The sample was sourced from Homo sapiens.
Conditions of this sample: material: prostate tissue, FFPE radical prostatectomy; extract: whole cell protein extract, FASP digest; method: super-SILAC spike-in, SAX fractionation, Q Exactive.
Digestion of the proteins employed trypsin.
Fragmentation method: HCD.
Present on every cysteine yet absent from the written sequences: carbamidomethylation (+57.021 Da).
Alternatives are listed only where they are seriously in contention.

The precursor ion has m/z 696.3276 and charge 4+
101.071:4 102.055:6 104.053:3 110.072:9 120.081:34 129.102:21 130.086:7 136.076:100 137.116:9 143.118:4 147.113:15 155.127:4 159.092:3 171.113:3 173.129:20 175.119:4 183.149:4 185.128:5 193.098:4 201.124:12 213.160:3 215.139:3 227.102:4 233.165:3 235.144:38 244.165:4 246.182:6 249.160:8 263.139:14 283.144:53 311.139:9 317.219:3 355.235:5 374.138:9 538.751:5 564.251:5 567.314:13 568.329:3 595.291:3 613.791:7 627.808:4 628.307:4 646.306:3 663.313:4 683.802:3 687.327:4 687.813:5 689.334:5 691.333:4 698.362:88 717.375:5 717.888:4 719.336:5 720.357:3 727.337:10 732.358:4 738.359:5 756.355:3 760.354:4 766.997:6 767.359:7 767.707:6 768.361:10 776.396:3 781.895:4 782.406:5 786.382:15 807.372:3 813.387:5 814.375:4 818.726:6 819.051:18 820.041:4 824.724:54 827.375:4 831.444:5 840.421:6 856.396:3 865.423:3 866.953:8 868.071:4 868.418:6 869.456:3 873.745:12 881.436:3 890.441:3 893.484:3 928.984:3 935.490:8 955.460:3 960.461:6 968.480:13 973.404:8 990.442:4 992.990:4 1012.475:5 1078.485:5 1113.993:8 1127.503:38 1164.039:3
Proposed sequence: YFDGSGGNN(deam)HAVEHYRETGYPLAVK (confidence 0.70); or YFDGSGGN(deam)NHAVEHYRETGYPLAVK (confidence 0.25)
The doubt is over which residue is modified.
Taxon: Homo sapiens; Measured neutral mass: 2781.281 Da
Interpreted peaks under the best match: 136.076 = imm Y; 824.724 = y23+++; 283.144 = a2; 120.081 = imm F; 129.102 = y1-H2O; 786.382 = y22+++; 147.113 = y1; 567.314 = y10++; 873.745 = y24+++; 110.072 = imm H; 311.139 = b2; 935.490 = y16++; 866.953 = y15++; 767.359 = y21+++; 130.086 = y1-NH3; 102.055 = imm E; 246.182 = y2; 738.359 = y20+++; 717.375 = y12++; 831.444 = y14++; 781.895 = y13++; 992.990 = y17++; 317.219 = y3